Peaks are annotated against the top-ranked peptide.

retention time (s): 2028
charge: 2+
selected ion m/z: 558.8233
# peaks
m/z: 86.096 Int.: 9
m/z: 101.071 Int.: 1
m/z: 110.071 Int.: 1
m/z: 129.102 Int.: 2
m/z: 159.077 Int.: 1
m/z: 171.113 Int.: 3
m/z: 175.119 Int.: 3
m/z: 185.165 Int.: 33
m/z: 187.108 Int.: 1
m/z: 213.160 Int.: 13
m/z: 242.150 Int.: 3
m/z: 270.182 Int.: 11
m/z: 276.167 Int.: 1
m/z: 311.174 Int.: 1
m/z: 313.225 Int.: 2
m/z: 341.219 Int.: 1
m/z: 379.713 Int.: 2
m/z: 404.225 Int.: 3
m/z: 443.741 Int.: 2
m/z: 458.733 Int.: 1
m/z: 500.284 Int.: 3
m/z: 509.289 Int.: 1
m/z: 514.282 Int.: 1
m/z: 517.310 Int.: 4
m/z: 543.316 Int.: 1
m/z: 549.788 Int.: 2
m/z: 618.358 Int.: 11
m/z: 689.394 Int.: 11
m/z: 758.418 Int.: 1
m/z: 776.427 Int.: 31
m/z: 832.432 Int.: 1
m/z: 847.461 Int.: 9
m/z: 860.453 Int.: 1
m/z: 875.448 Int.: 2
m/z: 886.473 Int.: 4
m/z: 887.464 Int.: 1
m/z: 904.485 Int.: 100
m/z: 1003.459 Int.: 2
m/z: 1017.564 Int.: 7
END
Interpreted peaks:
| m/z | ion |
|---|---|
| 175.119 | y1 +R |
| 276.167 | y2 +T |
| 404.225 | y3 +Q |
| 517.310 | y4 +L |
| 618.358 | y5 +T |
| 689.394 | y6 +A |
| 776.427 | y7 +S |
| 847.461 | y8 +A |
| 904.485 | y9 +G |
| 1017.564 | y10 +L |
| 509.289 | y10++ |
| 213.160 | b2 +VL |
| 270.182 | b3 +G |
| 341.219 | b4 +A |
| 500.284 | y4-NH3 |
| 758.418 | y7-H2O |
| 379.713 | y7-H2O++ |
| 886.473 | y9-H2O |
| 887.464 | y9-NH3 |
| 443.741 | y9-H2O++ |
| 185.165 | a2 |
| 313.225 | a4 |
| 159.077 | int AS |
| 171.113 | int LG |
| 242.150 | int LQ |
| 86.096 | imm(L/I) |
| 101.071 | imm(Q) |
Call: VLGASATLQTR
ID confidence: 0.99
Modifications: none
Formula: C47H85N15O16
Monoisotopic mass: 1115.6299 Da
Precursor mass error: +1.9 ppm
Share of listed intensity explained: 95%
Backbone bonds with an ion: 10 of 10
Organism: Toxoplasma gondii
Order not shown by the fragments: none

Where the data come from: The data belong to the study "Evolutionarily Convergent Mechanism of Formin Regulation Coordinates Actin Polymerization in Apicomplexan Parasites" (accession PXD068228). The sample was sourced from Toxoplasma gondii ME49. Experimental condition: strain: ME49; extract: in-gel tryptic digest. Enzyme used for proteolysis: trypsin. The spectra were recorded on Orbitrap Eclipse.